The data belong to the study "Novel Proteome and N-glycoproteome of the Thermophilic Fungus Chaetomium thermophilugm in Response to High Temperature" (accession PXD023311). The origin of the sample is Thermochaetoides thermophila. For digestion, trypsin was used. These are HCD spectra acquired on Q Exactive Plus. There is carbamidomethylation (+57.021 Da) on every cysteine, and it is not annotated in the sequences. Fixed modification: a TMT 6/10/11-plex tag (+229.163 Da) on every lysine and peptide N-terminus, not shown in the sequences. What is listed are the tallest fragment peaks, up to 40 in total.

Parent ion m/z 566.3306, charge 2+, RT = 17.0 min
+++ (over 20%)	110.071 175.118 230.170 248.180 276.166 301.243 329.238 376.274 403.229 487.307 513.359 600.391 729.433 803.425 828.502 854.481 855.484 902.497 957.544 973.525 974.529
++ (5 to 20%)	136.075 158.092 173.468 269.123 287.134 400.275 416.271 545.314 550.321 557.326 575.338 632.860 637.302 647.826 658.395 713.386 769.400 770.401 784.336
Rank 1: VSALEVER (confidence 0.99)
Mods: only the fixed ones | Elemental formula: C46[13C]4H87N12[15N]O16 | Theoretical neutral mass: 1130.6498 Da | Explained intensity: 48% | Protein: Uncharacterized protein (CTHT_0058440, G0SCU3) | Protein positions: 477-484
Assigned peaks:
175.12: y(1)
403.23: y(3)
803.43: y(7)
329.24: b(1)
416.27: b(2)
487.31: b(3)
600.39: b(4)
729.43: b(5)
828.50: b(6)
957.54: b(7)
158.09: y(1)-NH3
287.13: y(2)-NH3
301.24: a(1)
557.33: parent-H2O(2+)
230.17: tag ion